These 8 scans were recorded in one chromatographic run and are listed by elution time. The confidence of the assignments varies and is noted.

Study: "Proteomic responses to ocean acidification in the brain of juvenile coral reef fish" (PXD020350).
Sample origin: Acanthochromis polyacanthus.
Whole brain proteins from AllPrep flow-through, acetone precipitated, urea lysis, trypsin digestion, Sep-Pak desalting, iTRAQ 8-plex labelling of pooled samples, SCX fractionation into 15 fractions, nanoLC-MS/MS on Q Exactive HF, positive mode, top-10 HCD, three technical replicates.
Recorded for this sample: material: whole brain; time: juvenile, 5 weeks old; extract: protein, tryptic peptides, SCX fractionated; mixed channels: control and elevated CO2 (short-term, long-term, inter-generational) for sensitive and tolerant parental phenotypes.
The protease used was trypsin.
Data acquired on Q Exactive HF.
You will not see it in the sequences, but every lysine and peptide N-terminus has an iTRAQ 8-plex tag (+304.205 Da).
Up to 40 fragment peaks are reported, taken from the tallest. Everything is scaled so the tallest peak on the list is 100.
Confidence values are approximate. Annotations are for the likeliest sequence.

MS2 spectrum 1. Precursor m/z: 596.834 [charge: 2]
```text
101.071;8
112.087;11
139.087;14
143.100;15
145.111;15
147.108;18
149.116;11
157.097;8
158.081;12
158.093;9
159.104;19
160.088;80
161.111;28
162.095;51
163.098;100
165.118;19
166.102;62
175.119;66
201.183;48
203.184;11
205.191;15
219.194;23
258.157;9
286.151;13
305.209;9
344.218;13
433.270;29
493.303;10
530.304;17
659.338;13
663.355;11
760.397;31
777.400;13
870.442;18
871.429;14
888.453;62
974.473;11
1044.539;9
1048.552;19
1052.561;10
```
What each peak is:
  101.071 imm Q
  112.087 imm R-NH3
  158.093 y1-NH3
  175.119 y1
  286.151 y2-NH3
  433.270 b1
  530.304 y4
  659.338 y5
  663.355 b3
  760.397 y6
  777.400 b4
Match: QTENLQR (almost certain, 99%)

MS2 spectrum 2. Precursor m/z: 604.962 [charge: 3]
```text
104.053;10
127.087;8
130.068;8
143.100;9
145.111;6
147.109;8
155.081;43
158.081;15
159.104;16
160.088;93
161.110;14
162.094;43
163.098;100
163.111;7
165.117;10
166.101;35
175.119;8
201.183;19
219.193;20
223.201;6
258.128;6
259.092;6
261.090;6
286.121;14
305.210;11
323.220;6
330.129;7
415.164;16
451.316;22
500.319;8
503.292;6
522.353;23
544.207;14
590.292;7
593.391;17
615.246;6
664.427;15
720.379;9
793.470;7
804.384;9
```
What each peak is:
  104.053 imm M
  175.119 y1
  305.210 intact tag
  590.292 y5
  720.379 b4
  804.384 y7
Match: TEGQM(ox)AADVSAEQR (highly likely, 90%)

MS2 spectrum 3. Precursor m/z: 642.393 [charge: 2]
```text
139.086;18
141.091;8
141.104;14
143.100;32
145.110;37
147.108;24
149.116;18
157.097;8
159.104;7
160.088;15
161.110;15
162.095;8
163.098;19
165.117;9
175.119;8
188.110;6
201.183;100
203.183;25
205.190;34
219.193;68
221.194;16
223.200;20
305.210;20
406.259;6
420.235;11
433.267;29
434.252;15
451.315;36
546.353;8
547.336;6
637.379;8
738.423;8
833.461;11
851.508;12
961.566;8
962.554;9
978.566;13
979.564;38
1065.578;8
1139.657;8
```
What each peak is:
  305.210 intact tag
  451.315 y1
  546.353 b3
  637.379 y3
  738.423 y4
  833.461 b6
Match: AAVTEGK (about even, 60%)

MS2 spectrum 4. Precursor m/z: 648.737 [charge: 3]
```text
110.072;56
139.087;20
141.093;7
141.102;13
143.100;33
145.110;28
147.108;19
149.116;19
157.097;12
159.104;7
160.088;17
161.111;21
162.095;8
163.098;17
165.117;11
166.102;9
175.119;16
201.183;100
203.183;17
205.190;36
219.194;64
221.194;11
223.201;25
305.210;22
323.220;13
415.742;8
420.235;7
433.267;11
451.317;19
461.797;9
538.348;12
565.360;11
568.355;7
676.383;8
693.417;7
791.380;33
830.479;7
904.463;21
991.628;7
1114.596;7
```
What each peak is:
  305.210 intact tag
  451.317 y1
  461.797 b3^2
  538.348 y2
  568.355 b5^2
Match: KGQVNASISK (highly likely, 90%)
Probably co-isolated: QQDDIPIHQKN, 3+, precursor 648.70. Ions: y2 565.360, y3 693.417, b4 791.380, y4 830.479, b5 904.463

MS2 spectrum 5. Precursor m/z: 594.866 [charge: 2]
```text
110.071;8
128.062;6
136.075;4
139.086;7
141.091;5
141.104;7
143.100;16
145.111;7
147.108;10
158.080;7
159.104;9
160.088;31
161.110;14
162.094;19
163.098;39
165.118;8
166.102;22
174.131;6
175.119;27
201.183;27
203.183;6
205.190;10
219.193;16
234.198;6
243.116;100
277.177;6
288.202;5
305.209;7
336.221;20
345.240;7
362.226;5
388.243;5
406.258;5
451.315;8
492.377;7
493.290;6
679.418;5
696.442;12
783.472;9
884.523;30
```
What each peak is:
  175.119 y1
  288.202 y2
  406.258 b1
  493.290 b2
  679.418 y6-NH3
  696.442 y6
  783.472 y7
Match: TSPPITIR (highly likely, 90%)

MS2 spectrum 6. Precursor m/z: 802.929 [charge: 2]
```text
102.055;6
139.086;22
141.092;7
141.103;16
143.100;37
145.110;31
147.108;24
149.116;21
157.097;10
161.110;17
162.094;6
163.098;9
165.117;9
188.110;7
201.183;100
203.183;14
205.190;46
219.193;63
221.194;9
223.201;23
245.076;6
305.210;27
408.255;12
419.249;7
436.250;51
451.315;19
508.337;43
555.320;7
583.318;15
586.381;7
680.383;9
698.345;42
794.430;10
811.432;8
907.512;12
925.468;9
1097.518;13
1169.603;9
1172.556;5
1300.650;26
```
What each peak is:
  305.210 intact tag
  408.255 a1
  436.250 b1
  451.315 y1
  508.337 y2
  555.320 a2
  583.318 b2
  680.383 y4
  698.345 b3
  794.430 y5
  811.432 b4
  907.512 y6
  925.468 b5
  1097.518 b7
  1169.603 y8
Match: MFDLNGDGK (almost certain, 99%)

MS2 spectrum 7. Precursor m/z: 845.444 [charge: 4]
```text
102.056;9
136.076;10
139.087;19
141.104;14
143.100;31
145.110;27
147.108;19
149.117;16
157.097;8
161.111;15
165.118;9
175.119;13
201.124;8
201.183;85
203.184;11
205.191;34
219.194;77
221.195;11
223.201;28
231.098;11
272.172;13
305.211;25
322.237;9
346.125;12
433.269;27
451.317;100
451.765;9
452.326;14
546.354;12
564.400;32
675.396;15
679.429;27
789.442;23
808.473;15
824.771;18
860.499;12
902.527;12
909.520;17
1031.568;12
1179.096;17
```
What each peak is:
  102.056 imm E
  136.076 imm Y
  305.211 intact tag
  346.125 TED internal
  433.269 b1
  451.317 y1
  546.354 b2
  564.400 y2
  675.396 b3
  679.429 y3
  789.442 b4
  808.473 y4
  860.499 b9^2
  902.527 b5
  909.520 y5
  1031.568 b6
  1179.096 b14^2
Match: QLENLEQQKYDDEDITEDIK (almost certain, 99%)

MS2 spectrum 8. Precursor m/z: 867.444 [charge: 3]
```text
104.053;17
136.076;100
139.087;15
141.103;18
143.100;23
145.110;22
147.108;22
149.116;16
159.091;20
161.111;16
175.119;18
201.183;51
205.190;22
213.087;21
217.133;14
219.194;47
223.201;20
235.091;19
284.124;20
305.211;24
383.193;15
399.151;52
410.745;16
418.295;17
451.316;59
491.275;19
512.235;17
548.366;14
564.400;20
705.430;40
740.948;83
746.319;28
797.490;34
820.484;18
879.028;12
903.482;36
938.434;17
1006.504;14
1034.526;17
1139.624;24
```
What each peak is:
  104.053 imm M
  136.076 imm Y
  305.211 intact tag
  451.316 y1
  491.275 b2
  564.400 y2
  903.482 b7
  1034.526 b8
  1139.624 y7
Match: ADLGGANMYTYPDYAELK (highly likely, 90%)